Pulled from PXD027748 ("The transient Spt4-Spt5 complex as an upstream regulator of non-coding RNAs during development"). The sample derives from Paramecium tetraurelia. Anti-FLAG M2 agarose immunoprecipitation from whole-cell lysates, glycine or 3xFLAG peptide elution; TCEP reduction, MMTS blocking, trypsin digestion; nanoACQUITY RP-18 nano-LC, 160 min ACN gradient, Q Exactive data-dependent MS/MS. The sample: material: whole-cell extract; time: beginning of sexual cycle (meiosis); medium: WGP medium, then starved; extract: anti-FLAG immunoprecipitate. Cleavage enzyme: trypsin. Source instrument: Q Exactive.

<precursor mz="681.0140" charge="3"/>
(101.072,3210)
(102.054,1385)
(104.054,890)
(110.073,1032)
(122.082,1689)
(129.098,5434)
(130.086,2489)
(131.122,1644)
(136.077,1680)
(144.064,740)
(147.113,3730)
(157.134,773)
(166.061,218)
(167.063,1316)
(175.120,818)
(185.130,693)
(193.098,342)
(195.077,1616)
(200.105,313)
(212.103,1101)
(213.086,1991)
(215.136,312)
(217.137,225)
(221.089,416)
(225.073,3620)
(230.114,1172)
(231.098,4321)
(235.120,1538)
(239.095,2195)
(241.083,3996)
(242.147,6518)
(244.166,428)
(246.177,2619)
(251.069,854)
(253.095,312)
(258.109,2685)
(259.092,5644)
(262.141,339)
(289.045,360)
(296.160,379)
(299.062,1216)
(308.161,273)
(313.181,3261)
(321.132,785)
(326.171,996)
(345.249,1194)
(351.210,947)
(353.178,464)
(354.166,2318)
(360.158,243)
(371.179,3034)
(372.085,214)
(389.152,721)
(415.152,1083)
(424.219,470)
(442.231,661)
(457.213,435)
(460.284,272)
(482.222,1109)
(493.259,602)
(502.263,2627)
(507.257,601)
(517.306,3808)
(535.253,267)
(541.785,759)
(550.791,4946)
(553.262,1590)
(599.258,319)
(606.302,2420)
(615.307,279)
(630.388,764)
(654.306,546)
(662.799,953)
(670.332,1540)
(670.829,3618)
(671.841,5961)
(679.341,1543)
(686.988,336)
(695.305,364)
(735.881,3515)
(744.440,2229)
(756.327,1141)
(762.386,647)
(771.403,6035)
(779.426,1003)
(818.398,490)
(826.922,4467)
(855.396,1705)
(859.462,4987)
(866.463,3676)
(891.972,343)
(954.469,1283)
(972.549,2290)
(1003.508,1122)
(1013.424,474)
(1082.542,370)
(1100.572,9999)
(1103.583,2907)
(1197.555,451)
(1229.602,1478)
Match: EELQALQEPHSYVGDVVK
Reliability: 99%
Also possible: none found
Mods: none
Chemical formula: C90H141N23O31
Precursor error: +1.9 ppm
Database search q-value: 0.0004
Neutral mass: 2040.020 Da
Matched peaks:
y10	1100.57
internal LQ	242.15
y14++	771.40
b2	259.09
y10++	550.79
y15-NH3++	826.92
a2	231.10
b2-H2O	241.08
y1	147.11
y8	866.46
y12-NH3++	670.83
y13++	735.88
Imm-Q	101.07
internal QE	258.11
y9++	502.26
y2	246.18
y1-NH3	130.09
y11-H2O++	606.30
b3-H2O	354.17
Imm-Y	136.08
b5-H2O	553.26
y12++	679.34
y12-H2O++	670.33
internal PH	235.12
y11	1229.60
a1	102.05
y3	345.25
internal QE-CO	230.11
y9	1003.51
b4-H2O	482.22
Imm-H	110.07
y7	779.43
internal AL-CO	157.13
y10-H2O++	541.79
internal AL	185.13
internal ELQA	442.23
y14-H2O++	762.39
y9-H2O++	493.26
y16++	891.97
y11++	615.31
y4	460.28